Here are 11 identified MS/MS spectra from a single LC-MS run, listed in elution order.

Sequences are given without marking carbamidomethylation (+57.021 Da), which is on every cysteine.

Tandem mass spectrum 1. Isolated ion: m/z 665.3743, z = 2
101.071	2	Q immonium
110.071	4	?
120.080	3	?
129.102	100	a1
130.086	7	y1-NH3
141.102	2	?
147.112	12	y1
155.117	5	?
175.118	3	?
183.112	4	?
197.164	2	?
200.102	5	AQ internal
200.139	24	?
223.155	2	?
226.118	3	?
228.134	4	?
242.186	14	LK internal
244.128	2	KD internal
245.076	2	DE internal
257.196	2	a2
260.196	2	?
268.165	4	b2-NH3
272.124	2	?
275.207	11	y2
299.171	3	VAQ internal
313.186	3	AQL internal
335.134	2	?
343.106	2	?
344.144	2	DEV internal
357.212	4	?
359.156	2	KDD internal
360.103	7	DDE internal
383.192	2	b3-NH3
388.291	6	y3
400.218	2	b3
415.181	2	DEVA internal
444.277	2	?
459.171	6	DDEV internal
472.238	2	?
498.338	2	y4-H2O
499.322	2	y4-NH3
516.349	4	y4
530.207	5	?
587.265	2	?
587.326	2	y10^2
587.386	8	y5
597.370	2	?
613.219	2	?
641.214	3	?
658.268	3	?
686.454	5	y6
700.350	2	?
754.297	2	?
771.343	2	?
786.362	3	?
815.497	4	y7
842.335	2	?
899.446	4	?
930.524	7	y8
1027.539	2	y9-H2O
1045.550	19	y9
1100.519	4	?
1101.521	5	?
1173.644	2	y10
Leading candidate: [+43.0058]-LKDDEVAQLKK
Match confidence: 0.99
Competing matches: none found
Bond coverage: 10 of 10; Taxon: Homo sapiens

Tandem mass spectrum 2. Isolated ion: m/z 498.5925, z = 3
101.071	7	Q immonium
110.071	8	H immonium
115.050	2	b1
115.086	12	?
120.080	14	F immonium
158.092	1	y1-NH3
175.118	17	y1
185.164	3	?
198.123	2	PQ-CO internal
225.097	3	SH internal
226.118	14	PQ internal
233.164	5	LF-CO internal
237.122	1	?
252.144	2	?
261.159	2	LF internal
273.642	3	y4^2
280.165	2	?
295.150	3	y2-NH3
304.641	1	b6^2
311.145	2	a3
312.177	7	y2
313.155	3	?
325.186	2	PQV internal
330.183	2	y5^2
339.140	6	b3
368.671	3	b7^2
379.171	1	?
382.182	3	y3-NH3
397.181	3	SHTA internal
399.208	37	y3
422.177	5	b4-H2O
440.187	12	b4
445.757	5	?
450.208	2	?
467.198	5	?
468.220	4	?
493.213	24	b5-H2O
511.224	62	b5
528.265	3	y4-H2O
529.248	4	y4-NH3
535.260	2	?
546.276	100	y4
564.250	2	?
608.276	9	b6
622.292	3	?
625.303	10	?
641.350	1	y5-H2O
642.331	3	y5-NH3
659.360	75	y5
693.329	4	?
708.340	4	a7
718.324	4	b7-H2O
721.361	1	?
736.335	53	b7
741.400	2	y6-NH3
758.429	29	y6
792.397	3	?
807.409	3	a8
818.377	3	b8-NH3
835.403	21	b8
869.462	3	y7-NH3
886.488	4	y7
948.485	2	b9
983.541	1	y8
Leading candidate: [+43.0058]-ASHTAPQVLFSHR
Match confidence: 0.99
Competing matches: none found
Bond coverage: 11 of 12; Taxon: Homo sapiens

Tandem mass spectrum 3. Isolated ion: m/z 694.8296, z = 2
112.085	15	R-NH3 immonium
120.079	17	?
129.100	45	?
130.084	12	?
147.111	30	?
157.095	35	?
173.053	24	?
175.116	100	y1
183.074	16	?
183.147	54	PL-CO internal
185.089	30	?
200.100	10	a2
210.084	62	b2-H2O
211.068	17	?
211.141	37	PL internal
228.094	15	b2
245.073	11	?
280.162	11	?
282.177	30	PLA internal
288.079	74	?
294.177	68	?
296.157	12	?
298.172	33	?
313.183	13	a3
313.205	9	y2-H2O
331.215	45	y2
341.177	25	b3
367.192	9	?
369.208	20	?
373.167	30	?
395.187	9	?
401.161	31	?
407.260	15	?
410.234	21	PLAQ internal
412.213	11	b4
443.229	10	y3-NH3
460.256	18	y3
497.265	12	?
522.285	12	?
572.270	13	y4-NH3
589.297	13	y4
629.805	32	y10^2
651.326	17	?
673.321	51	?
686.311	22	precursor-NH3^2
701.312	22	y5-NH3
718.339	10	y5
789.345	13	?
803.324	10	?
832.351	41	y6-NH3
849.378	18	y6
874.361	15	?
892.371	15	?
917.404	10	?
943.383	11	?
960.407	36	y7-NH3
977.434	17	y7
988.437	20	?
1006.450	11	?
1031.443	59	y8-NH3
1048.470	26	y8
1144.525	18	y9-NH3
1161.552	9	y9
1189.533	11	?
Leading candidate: [+43.0058]-SPLAQMEEERR
Match confidence: 0.90
Competing matches: none found
Bond coverage: 10 of 10; Taxon: Homo sapiens

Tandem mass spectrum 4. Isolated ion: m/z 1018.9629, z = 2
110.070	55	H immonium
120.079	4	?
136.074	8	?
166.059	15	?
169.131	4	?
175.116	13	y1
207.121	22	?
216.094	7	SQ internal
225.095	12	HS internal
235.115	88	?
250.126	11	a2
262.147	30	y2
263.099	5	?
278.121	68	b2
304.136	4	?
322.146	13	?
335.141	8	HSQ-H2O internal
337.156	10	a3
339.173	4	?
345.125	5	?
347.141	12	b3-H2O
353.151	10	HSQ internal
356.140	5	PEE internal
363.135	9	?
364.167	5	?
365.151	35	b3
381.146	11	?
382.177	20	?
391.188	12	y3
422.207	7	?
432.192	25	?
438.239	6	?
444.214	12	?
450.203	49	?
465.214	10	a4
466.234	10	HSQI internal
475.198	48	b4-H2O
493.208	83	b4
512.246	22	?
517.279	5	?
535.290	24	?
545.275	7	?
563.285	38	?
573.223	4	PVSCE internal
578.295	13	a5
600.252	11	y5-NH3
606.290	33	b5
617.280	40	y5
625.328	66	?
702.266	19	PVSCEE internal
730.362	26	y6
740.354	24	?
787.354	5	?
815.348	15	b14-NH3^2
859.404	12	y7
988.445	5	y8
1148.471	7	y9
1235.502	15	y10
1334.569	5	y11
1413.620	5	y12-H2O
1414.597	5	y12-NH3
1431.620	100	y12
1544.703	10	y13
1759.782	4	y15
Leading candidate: [+43.0058]-PHSQIPVSCEELPEESR
Match confidence: 0.90
Competing matches: none found
Bond coverage: 14 of 16; Taxon: Homo sapiens

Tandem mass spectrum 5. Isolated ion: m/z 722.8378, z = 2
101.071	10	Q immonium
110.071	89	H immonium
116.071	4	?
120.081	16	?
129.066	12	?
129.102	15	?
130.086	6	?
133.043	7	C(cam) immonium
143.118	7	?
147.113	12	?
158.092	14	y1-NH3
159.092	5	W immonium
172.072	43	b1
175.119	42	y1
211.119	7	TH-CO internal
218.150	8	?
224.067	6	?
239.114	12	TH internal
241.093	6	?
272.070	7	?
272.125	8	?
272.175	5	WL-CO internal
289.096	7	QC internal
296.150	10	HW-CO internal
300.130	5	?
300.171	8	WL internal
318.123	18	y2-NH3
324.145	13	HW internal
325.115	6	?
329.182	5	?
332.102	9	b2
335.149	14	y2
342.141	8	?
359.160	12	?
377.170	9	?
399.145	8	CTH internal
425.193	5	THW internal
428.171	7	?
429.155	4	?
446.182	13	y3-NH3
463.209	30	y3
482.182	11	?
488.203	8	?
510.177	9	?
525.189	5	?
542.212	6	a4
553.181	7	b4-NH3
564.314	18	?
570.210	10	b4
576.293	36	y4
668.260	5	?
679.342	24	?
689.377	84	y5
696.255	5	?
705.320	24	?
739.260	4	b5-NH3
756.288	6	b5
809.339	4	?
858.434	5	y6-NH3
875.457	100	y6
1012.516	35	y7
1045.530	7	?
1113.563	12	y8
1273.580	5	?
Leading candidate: [+43.0058]-QCTHWLIQCR
Match confidence: 0.90
Competing matches: none found
Bond coverage: 9 of 9; Taxon: Homo sapiens

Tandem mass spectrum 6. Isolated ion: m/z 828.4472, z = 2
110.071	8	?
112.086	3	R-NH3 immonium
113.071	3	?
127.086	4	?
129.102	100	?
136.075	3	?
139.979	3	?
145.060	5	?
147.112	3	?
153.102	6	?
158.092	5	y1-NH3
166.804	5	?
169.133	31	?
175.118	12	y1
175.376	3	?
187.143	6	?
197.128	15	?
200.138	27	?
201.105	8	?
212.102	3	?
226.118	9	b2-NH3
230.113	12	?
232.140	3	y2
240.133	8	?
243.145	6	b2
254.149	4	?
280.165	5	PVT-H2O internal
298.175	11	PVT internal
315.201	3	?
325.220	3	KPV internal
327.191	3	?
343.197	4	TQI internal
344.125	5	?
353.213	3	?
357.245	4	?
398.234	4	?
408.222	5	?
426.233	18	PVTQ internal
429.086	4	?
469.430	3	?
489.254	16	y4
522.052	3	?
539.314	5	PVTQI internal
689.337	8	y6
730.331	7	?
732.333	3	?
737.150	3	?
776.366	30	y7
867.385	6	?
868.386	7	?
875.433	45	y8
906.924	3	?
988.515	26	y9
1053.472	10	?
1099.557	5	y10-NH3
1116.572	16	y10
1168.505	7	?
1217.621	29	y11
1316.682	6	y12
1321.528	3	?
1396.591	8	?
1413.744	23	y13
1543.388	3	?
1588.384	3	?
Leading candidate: [+43.0058]-AKPVTQIVSAEAWGR
Match confidence: 0.99
Competing matches: none found
Bond coverage: 11 of 14

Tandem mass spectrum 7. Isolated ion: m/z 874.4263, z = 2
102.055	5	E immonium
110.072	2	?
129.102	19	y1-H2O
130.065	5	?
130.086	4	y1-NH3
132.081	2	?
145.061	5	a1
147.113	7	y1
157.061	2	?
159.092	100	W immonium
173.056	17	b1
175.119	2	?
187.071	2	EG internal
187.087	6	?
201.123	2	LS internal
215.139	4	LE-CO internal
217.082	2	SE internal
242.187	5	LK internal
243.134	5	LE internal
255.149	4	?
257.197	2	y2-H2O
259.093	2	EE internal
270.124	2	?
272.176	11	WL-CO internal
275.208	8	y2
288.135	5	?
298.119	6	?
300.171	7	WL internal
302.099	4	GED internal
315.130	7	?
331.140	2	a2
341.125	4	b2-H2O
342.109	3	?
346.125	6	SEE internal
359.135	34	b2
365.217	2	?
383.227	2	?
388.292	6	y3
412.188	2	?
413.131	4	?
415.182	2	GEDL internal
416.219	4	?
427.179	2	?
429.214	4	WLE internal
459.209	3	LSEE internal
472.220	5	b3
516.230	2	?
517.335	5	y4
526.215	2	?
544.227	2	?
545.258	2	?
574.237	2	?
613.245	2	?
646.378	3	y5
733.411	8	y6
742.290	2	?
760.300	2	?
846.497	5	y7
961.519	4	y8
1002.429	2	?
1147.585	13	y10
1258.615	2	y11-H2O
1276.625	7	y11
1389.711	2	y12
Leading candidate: [+43.0058]-EWLEGEDLSEELKK
Match confidence: 0.99
Competing matches: none found
Bond coverage: 12 of 13; Taxon: Homo sapiens

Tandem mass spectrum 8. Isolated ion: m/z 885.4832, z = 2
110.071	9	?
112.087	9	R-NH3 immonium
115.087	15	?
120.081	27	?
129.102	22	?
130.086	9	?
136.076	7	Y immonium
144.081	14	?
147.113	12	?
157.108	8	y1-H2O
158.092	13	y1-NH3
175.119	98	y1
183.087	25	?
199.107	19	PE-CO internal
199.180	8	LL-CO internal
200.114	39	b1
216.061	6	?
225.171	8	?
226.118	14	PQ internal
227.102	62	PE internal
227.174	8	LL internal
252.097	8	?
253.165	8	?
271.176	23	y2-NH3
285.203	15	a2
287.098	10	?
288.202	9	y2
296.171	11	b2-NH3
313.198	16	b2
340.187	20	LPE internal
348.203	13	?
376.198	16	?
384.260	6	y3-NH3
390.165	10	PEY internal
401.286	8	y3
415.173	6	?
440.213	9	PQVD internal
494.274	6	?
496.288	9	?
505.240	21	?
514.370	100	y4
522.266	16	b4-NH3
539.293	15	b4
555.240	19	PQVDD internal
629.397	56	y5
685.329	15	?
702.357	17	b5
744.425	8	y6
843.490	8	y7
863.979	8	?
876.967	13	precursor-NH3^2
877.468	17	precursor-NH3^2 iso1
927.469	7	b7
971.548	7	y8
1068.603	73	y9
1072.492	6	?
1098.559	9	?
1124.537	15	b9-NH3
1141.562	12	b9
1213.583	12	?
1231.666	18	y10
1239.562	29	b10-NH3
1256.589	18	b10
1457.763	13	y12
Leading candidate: [+43.0058]-RLPEYPQVDDLLLR
Match confidence: 0.99
Competing matches: none found
Bond coverage: 12 of 13; Taxon: Homo sapiens

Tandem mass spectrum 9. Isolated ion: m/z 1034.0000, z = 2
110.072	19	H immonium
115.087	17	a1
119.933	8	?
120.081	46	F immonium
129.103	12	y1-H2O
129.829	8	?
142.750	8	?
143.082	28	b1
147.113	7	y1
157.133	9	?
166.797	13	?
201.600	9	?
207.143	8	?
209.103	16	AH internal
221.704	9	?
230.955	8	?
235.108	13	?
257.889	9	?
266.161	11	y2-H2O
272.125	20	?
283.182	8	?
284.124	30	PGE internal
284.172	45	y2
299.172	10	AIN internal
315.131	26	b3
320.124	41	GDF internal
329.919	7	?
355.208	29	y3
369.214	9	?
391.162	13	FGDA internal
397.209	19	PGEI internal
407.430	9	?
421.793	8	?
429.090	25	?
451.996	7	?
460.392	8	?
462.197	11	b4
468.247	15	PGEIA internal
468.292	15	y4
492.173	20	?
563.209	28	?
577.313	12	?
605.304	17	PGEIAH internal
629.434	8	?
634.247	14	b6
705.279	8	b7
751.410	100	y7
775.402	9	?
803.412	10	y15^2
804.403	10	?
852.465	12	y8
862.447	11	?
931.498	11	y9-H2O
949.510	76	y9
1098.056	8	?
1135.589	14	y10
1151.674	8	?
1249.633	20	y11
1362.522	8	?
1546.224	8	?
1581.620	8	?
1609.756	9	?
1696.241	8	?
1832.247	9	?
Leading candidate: [+43.0058]-VGDFGDAINWPTPGEIAHK
Match confidence: 0.99
Competing matches: none found
Bond coverage: 14 of 18; Taxon: Homo sapiens

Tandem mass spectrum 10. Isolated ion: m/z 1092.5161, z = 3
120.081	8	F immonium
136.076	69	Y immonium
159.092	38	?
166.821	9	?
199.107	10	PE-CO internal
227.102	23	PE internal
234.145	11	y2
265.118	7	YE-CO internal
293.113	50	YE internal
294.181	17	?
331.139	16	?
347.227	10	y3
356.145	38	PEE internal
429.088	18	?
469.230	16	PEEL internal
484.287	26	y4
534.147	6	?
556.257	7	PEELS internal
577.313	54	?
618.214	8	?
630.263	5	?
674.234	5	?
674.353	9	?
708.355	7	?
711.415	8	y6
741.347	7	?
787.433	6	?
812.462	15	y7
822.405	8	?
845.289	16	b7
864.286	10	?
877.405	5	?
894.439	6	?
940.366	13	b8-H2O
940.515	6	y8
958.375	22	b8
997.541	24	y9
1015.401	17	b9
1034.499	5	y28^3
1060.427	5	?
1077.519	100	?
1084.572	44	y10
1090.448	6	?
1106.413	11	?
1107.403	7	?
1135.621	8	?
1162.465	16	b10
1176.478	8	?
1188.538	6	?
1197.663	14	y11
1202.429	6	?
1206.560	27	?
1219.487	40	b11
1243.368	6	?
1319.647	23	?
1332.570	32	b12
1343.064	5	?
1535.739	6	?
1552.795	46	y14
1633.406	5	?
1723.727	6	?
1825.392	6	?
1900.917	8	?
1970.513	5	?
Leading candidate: [+43.0058]-MGEDMHTIGFGIYEVPEELSGQTNIHLSK
Match confidence: 0.99
Competing matches: none found
Bond coverage: 17 of 28; Taxon: Homo sapiens

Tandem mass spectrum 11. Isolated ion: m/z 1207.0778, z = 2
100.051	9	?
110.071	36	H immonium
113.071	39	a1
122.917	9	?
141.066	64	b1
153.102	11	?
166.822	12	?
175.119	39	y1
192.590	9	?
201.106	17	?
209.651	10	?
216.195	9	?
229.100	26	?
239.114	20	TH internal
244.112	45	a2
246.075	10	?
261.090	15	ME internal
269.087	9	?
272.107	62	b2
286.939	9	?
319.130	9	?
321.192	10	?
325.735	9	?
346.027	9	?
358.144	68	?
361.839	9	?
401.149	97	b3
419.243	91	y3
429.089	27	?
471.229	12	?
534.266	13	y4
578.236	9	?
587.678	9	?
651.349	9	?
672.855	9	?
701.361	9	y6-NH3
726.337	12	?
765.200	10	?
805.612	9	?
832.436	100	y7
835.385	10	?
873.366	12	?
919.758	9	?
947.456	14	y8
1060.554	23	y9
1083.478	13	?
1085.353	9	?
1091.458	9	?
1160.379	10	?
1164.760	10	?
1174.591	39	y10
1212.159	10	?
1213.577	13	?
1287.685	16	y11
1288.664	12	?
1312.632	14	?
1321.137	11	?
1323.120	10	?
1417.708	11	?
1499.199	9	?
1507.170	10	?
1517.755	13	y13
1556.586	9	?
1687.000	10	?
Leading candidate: [+43.0058]-PMEISGTHTEINLDNAIDMIR
Match confidence: 0.99
Competing matches: none found
Bond coverage: 12 of 20; Taxon: Homo sapiens

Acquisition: The sample material stems from Homo sapiens. Protease used: trypsin. Fragmentation type: HCD.